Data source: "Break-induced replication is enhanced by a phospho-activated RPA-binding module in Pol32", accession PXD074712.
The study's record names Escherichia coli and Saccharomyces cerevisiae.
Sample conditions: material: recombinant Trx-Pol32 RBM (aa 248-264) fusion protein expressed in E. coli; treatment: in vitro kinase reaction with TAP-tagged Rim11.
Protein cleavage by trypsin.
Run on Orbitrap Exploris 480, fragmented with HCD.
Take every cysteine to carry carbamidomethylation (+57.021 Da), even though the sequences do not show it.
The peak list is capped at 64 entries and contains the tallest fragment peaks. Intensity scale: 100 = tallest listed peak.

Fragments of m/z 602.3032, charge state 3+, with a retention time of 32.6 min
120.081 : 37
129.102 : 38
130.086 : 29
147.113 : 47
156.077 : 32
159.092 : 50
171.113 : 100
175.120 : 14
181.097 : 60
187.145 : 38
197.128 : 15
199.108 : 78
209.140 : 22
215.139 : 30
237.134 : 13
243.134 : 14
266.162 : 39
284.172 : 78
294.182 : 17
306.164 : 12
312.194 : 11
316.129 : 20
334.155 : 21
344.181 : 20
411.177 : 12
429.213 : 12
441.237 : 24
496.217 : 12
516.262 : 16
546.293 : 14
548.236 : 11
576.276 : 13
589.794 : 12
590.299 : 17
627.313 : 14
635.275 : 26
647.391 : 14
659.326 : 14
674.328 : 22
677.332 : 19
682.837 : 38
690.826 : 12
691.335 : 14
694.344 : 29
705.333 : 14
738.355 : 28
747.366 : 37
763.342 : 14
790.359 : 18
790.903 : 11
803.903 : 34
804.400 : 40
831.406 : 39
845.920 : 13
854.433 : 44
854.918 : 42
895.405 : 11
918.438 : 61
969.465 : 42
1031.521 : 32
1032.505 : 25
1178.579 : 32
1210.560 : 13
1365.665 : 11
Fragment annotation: y1 +K 147.113; y2 +H 284.172; y5 +CHI 694.344; y6 +H 831.406; y7 +S 918.438; y8 +L 1031.521; y8^2 516.262; y9 +F 1178.579; y9^2 589.794; y10^2 +W 682.837; y11^2 +E 747.366; y12^2 +L 803.903; y13^2 +T 854.433; b2 +PT 199.108; b3 +L 312.194; b4 +E 441.237; b5 +W 627.313; y1-18 129.102; y1-17 130.086; y2-18 266.162; y10-17^2 674.328; y11-18^2 738.355; y13-17^2 845.920; b2-18 181.097; b3-18 294.182; a2 171.113; int(TL-28) 187.145; int(TL-18) 197.128; int(TL) 215.139; int(LE) 243.134; int(EW) 316.129; int(WF) 334.155; int(TLE) 344.181; int(LEW) 429.213; int(HCHI) 548.236; Imm-F 120.081; Imm-W 159.092; y12^2 M+1 804.400
Proposed peptide: PTLEWFLSHCHIHK (confidence 99%)
Theoretical neutral mass: 1803.8879 Da
Error: -0.1 ppm
Bond coverage: 11 of 13
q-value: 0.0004
From protein: cAMP-activated global transcriptional regulator CRP (crp, P0ACK0)
Species: Escherichia coli
Observed mass: 1803.888 Da
Cleavage: one end was not made by the enzyme
Order not fixed by the main ion series: C10-I12